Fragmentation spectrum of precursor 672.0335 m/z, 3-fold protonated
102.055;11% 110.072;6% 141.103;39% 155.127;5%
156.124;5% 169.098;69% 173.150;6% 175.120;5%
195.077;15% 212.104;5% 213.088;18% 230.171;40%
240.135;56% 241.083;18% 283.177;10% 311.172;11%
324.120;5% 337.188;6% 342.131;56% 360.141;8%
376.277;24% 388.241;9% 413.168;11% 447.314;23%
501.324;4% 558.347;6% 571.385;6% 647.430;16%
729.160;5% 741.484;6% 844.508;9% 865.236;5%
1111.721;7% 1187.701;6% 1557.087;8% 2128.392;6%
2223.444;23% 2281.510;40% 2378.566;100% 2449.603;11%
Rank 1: VAIHEAM(ox)EQQTISIAK(tmt)
Match confidence: favoured
Measured neutral mass: 2013.079 Da
What each peak is: y(1) (376.277); y(2) (447.314); y(4) (647.430); b(6)^2 (311.172); imm. E (102.055); imm. H (110.072); intact tag (230.171)

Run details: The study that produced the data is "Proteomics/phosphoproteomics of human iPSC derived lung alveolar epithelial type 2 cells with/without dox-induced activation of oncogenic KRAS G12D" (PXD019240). Sample from Homo sapiens. Recorded for this sample: strain: iPSC line with NKX2-1 GFP and SFTPC tdTomato reporters; material: iPSC-derived alveolar epithelial type 2 cells; genotype: doxycycline-inducible KRAS G12D in AAVS1; extract: whole proteome; tmt mix: doxycycline vs vehicle. For digestion, trypsin was used. Measurements were performed with Q Exactive HF-X as the instrument. Processing: isotope clusters collapsed and converted to charge 1; other peaks left as measured.